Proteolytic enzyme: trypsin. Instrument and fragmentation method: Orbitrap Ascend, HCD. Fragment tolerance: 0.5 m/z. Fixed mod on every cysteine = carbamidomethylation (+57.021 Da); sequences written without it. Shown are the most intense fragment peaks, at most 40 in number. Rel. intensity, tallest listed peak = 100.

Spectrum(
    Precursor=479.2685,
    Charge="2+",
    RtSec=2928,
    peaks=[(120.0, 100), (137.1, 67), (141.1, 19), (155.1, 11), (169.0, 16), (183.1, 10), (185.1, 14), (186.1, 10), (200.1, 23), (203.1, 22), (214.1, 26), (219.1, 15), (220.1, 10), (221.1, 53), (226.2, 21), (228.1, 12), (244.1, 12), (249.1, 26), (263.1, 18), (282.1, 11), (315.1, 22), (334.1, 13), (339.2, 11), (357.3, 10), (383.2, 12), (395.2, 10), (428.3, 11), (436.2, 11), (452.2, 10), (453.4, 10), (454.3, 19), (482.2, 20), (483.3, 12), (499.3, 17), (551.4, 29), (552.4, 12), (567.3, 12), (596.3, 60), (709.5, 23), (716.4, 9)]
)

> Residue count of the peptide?
The peptide has 8 residues.

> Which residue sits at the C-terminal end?
That is lysine (K).

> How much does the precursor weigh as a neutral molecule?
956.522 Da, which is the difference m/z − 1.00728 multiplied by 2.

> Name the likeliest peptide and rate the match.
TFLPALCK[+8.0142], 0.99

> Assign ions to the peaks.
  155.1 y1
  315.1 y2
  428.3 y3
  499.3 y4
  596.3 y5
  709.5 y6
  249.1 b2
  137.1 y1-H2O
  482.2 y4-NH3
  221.1 a2
  334.1 a3
  120.0 imm(F)

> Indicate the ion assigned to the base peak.
That peak, m/z 120.0, is imm(F): the immonium ion of phenylalanine.

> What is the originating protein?
E3 ubiquitin-protein ligase HECTD1 (HECTD1, Q9ULT8), residues 52 to 59.

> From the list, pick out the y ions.
y1, y2, y3, y4, y5 and y6.